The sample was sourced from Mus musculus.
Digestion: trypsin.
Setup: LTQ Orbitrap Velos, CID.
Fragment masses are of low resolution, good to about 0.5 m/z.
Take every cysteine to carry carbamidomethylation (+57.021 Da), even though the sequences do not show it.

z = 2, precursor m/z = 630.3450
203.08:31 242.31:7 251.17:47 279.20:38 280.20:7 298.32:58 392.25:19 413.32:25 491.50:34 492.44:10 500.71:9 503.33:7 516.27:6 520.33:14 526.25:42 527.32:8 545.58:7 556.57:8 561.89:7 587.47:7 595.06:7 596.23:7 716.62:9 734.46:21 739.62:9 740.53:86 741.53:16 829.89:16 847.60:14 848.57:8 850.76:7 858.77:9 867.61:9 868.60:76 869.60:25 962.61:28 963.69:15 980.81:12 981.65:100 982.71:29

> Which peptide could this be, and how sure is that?
FMLQDVLDLR[+10.0083] (99%)

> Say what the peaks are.
981.65 y8 | 740.53 y6 | 868.60 y7 | 298.32 y2 | 251.17 a2 | 526.25 y4 | 279.20 b2 | 491.50 y8++ | 982.71 y8 isotope | 962.61 b8 | 869.60 y7 isotope | 413.32 y3 | 734.46 b6 | 392.25 b3 | 741.53 y6 isotope | 963.69 b8 isotope | 520.33 b4 | 847.60 b7 | 848.57 b7 isotope | 527.32 y4 isotope | 503.33 b4-NH3